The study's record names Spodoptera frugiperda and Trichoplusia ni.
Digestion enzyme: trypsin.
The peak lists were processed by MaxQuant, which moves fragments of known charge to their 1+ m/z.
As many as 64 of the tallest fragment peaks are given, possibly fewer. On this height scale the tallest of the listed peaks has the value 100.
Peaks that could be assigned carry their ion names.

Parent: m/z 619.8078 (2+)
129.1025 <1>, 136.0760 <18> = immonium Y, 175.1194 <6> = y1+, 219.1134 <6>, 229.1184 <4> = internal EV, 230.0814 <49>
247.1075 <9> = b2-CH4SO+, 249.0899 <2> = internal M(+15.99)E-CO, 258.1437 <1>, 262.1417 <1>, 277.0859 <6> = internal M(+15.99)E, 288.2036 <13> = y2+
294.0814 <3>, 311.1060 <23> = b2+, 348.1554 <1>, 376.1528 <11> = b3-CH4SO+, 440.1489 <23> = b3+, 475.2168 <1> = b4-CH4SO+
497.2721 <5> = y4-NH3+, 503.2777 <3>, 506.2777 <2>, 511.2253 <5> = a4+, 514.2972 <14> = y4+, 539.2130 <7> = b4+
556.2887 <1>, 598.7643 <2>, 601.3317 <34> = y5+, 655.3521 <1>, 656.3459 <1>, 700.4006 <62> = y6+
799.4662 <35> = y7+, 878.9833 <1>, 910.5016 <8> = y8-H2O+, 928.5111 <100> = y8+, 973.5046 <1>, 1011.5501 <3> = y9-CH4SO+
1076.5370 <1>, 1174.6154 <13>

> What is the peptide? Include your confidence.
YM(+15.99)EVVSPELR (almost certain, 99%)